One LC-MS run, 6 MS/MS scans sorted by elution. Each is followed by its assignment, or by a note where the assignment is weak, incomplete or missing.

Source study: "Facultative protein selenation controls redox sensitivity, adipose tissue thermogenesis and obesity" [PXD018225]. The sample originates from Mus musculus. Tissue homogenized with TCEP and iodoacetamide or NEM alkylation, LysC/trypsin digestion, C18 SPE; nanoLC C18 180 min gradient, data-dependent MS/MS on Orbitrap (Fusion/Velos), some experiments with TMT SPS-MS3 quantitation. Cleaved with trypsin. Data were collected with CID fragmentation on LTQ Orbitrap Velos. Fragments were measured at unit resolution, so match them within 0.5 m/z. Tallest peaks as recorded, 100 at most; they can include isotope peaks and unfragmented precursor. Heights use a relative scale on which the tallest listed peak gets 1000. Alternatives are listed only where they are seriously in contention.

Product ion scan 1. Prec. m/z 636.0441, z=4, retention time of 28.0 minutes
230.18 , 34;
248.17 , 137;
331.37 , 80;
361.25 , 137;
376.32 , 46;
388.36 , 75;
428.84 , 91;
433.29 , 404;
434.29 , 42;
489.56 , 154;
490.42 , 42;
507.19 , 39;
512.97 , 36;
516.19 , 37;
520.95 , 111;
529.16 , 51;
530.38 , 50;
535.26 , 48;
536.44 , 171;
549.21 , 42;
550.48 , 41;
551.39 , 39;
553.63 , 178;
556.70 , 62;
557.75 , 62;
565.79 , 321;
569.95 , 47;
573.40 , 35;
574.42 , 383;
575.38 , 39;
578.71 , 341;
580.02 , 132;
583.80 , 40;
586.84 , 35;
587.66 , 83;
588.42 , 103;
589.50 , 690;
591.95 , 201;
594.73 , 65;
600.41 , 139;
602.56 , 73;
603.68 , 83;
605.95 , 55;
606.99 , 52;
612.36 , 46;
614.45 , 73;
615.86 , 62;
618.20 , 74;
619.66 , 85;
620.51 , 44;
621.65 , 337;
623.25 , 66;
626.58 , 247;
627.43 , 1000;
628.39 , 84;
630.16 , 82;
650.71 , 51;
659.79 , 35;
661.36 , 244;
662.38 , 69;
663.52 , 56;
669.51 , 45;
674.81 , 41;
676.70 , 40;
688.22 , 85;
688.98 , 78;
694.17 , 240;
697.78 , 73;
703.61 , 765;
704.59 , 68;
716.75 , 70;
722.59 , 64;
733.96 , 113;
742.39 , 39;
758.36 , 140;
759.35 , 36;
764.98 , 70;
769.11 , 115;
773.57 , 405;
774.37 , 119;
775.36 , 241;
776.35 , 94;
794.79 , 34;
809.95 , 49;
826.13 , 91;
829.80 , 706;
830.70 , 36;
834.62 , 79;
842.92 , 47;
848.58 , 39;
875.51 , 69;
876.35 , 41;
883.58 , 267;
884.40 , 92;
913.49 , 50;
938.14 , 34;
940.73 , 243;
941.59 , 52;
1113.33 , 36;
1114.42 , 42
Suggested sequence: (tmt)-N(deam)DPYHPDHFNC(nem)ANC(nem)GK(tmt)
Certainty: 0.50
Lower-ranked matches: (tmt)-NDPYHPDHFNC(nem)ANC(nem)GK(tmt) isolated at M+1, 0.35
Protein: LIM and senescent cell antigen-like-containing domain protein 1 (Lims1, Q99JW4)
Matched peaks (top candidate): [(376.32, "y1"), (433.29, "y2"), (661.36, "y3"), (331.37, "y3^2+"), (775.36, "y4"), (842.92, "y11^2+"), (603.68, "b8^2+"), (940.73, "b13^2+"), (703.61, "b14^3+"), (758.36, "y4-NH3"), (434.29, "y2 isotope"), (662.38, "y3 isotope"), (759.35, "y4-NH3 isotope"), (776.35, "y4 isotope")]

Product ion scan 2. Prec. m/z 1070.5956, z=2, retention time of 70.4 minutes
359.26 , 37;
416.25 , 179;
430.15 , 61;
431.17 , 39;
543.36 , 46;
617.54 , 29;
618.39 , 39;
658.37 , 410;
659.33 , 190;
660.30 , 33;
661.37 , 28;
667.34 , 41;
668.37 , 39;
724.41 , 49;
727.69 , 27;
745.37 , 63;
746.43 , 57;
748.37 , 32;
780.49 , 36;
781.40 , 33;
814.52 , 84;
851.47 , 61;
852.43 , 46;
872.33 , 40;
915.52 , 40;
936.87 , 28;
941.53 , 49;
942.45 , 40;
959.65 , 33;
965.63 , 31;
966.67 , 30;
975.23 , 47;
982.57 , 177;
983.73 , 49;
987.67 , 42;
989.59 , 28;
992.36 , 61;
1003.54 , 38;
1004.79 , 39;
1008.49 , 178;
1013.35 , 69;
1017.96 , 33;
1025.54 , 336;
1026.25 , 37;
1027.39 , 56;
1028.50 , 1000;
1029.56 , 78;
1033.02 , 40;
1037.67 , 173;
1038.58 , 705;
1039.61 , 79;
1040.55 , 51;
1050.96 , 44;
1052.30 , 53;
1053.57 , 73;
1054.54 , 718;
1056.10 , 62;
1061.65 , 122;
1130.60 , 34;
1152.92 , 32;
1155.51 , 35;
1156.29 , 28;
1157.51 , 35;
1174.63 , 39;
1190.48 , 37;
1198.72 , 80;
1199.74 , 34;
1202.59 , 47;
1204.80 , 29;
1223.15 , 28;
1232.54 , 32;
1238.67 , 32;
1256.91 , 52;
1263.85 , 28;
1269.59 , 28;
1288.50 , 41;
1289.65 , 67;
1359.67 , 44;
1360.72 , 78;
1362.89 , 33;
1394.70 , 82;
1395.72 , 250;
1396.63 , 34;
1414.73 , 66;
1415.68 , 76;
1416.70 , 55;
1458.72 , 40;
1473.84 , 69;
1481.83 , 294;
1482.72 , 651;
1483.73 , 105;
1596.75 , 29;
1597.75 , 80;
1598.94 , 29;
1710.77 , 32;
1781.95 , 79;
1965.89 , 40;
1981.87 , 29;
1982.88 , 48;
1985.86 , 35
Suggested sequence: (tmt)-EAIDSPVSFLALHN(deam)QIR
Certainty: 0.80
Lower-ranked matches: (tmt)-EAIDSPVSFLALHNQIR isolated at M+1, 0.05
A deamidated peptide is hard to tell from a heavier isotope of the unmodified one.
Protein: Regulator of nonsense transcripts 1 (Upf1, Q9EPU0)
Matched peaks (top candidate): [(416.25, "y3"), (781.40, "y6"), (852.43, "y7"), (965.63, "y8"), (1395.72, "y12"), (1482.72, "y13"), (1597.75, "y14"), (1781.95, "y16"), (359.26, "b1"), (430.15, "b2"), (543.36, "b3"), (658.37, "b4"), (745.37, "b5"), (941.53, "b7"), (1028.50, "b8"), (1359.67, "b11"), (1157.51, "b9-H2O"), (814.52, "a6"), (1061.65, "prec-H2O^2+"), (659.33, "b4 isotope"), (1029.56, "b8 isotope"), (1396.63, "y12 isotope"), (1483.73, "y13 isotope"), (1598.94, "y14 isotope")]

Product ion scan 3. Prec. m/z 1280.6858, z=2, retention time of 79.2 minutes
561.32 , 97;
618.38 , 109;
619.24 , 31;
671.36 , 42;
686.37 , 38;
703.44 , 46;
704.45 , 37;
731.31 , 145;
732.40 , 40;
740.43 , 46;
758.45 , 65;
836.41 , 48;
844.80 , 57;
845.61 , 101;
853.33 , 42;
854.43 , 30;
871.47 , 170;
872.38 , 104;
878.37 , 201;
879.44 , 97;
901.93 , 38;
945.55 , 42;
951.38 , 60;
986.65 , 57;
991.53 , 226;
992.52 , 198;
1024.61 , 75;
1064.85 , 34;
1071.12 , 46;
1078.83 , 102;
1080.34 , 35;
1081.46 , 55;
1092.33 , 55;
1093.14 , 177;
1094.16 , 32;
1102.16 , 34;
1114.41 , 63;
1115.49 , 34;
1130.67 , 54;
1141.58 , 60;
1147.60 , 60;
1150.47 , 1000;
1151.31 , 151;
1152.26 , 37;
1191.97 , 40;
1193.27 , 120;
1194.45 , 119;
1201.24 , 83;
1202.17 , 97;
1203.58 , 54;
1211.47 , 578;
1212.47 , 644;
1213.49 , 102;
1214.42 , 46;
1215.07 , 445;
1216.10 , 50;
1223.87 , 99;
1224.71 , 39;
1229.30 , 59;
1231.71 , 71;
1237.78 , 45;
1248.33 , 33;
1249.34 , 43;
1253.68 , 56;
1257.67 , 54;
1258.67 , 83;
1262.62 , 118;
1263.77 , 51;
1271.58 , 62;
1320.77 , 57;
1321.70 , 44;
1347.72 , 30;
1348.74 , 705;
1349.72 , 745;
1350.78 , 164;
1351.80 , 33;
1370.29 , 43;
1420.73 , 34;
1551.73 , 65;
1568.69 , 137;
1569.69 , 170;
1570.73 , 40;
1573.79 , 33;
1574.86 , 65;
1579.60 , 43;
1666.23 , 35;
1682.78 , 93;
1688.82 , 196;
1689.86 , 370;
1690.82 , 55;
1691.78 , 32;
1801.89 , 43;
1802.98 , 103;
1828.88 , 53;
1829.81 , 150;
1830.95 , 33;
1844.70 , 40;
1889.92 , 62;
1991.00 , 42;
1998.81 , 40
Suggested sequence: (tmt)-AMEGIFIK(tmt)PGADLSTGHDEL isolated at M+1
Certainty: 0.99
Lower-ranked matches: none found
Modified residues: a TMT 6/10/11-plex tag on the N-terminus and a TMT 6/10/11-plex tag on K8; Elemental formula: C108[13C]8H185N25[15N]2O35S; Theoretical neutral mass: 2558.3456 Da; Protein: Stromal cell-derived factor 2-like protein 1 (Sdf2l1, Q9ESP1)
Matched peaks: [(671.36, "y6"), (871.47, "y8"), (1114.41, "y11"), (1211.47, "y12"), (1568.69, "y13"), (1828.88, "y15"), (561.32, "b3"), (618.38, "b4"), (731.31, "b5"), (878.37, "b6"), (991.53, "b7"), (1348.74, "b8"), (1573.79, "b11"), (1688.82, "b12"), (1801.89, "b13"), (1150.47, "b18^2+"), (1215.07, "b19^2+"), (853.33, "y8-H2O"), (1551.73, "y13-NH3"), (1320.77, "a8"), (619.24, "b4 isotope"), (732.40, "b5 isotope"), (872.38, "y8 isotope"), (879.44, "b6 isotope"), (1115.49, "y11 isotope"), (1349.72, "b8 isotope")]

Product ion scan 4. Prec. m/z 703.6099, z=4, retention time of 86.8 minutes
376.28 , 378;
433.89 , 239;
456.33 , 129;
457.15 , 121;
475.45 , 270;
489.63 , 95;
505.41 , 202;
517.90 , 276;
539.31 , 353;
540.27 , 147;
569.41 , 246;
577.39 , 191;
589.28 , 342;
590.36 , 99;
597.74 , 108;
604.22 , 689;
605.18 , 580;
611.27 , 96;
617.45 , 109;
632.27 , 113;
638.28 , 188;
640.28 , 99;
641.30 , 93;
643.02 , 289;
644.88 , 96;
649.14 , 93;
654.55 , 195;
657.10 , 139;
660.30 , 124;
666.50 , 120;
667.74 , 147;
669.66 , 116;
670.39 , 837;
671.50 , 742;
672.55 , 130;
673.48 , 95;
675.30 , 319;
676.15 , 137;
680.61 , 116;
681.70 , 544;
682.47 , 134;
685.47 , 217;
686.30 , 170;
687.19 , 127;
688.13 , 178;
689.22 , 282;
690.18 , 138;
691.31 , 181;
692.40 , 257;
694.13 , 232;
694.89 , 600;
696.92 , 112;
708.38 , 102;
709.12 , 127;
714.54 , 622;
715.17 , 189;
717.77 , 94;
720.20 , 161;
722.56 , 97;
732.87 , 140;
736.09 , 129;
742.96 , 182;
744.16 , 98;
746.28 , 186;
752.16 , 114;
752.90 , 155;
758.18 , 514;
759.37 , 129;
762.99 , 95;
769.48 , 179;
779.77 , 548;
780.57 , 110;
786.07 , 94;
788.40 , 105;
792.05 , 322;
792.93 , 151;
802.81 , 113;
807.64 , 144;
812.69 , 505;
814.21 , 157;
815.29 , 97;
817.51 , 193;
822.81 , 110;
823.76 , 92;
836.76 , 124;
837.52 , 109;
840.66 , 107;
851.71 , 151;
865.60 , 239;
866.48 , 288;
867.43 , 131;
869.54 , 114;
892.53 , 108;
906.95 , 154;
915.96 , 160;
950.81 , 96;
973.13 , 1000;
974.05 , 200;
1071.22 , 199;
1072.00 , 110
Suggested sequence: (tmt)-QWGHNELDEPFFTNPVMYK(tmt) isolated at M+1
Certainty: 0.99
Lower-ranked matches: none found
Modified residues: a TMT 6/10/11-plex tag on the N-terminus and a TMT 6/10/11-plex tag on K19; Elemental formula: C125[13C]8H190N28[15N]2O35S; Theoretical neutral mass: 2809.3940 Da; Protein: 2-oxoadipate dehydrogenase complex component E1 (Dhtkd1, A2ATU0)
Matched peaks: [(376.28, "y1"), (539.31, "y2"), (670.39, "y3"), (769.48, "y4"), (866.48, "y5"), (792.05, "b11^2+"), (865.60, "b12^2+"), (973.13, "b14^2+"), (1071.22, "b16^2+"), (915.96, "b13^2+ or y13^2+"), (540.27, "y2 isotope"), (867.43, "y5 isotope")]

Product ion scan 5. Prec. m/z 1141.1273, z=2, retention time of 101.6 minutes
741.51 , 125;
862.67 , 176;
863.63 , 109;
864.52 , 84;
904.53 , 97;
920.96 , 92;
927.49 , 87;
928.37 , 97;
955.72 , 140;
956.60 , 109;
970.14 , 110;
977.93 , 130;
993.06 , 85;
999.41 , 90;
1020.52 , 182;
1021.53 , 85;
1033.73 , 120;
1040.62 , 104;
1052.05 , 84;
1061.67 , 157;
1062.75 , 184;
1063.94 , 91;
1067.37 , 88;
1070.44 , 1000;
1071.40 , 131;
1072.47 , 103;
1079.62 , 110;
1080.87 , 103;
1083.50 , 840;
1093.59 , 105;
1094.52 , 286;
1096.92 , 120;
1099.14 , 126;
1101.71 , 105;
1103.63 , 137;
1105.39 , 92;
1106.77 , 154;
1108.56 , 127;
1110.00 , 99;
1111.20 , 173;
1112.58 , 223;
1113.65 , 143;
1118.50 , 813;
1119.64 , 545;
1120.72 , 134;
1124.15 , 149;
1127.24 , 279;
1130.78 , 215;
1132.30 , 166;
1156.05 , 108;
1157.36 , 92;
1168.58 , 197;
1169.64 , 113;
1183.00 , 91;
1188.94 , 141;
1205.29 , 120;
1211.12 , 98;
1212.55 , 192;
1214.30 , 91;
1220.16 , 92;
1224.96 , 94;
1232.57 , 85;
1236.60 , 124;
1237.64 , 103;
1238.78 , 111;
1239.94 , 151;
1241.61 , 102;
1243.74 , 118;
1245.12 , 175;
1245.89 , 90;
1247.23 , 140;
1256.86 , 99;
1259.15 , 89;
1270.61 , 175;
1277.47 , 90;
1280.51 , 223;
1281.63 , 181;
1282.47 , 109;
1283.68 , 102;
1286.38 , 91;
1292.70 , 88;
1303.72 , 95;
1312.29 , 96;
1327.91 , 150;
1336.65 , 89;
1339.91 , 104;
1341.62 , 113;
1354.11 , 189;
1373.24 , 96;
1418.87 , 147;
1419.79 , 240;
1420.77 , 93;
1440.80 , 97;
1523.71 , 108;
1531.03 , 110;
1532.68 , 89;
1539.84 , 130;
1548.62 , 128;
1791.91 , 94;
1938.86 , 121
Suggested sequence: (tmt)-LFGSVEHLQLANSYGLFR isolated at M+1
Certainty: 0.70
Lower-ranked matches: none found
Matched peaks: [(927.49, "y8"), (1040.62, "y9"), (1168.58, "y10"), (1281.63, "y11"), (1418.87, "y12"), (999.41, "b7"), (1112.58, "b8"), (1094.52, "b8-H2O"), (1113.65, "b8 isotope"), (1169.64, "y10 isotope"), (1282.47, "y11 isotope")]

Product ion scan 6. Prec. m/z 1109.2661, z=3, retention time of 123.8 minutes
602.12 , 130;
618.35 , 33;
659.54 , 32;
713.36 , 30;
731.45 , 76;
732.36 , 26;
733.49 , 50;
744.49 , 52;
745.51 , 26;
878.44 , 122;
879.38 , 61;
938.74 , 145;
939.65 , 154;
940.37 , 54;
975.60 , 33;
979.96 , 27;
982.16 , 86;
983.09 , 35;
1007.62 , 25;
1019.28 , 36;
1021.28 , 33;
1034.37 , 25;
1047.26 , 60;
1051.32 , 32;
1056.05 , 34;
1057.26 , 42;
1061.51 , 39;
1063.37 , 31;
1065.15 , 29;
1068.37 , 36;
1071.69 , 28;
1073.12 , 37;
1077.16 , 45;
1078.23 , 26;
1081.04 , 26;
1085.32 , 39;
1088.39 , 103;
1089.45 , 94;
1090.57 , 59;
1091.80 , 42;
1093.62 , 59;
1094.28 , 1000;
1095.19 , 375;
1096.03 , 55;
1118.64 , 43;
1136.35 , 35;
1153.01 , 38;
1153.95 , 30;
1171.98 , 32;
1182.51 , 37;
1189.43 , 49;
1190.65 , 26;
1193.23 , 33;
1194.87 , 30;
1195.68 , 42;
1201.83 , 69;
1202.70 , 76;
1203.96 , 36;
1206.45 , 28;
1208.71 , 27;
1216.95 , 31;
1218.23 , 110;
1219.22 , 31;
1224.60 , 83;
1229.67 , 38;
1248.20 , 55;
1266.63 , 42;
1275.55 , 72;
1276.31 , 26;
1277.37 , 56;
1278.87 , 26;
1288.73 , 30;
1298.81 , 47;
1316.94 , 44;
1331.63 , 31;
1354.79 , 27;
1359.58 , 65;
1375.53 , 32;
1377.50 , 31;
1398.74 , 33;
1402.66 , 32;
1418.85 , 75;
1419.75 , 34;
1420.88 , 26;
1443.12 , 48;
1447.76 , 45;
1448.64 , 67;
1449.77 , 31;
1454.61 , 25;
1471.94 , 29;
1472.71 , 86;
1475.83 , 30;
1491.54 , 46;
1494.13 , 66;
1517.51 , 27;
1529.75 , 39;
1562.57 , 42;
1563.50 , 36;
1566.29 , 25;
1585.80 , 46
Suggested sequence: (tmt)-DVSSLFPDVVNC(nem)M(ox)QTDNLELK(tmt)K(tmt) isolated at M+2
Certainty: 0.85
Lower-ranked matches: none found
Modified residues: a TMT 6/10/11-plex tag on the N-terminus, N-ethylmaleimide on C12, oxidation on M13, a TMT 6/10/11-plex tag on K21 and a TMT 6/10/11-plex tag on K22; Elemental formula: C137[13C]12H242N31[15N]3O46S2; Theoretical neutral mass: 3322.7398 Da; Protein: AP-2 complex subunit beta (Ap2b1, Q9DBG3)
Matched peaks: [(733.49, "y2"), (1202.70, "y6"), (602.12, "y6^2+"), (1418.85, "y8"), (618.35, "b4"), (731.45, "b5"), (878.44, "b6"), (1402.66, "b11"), (713.36, "b5-H2O"), (732.36, "b5 isotope"), (879.38, "b6 isotope"), (1419.75, "y8 isotope")]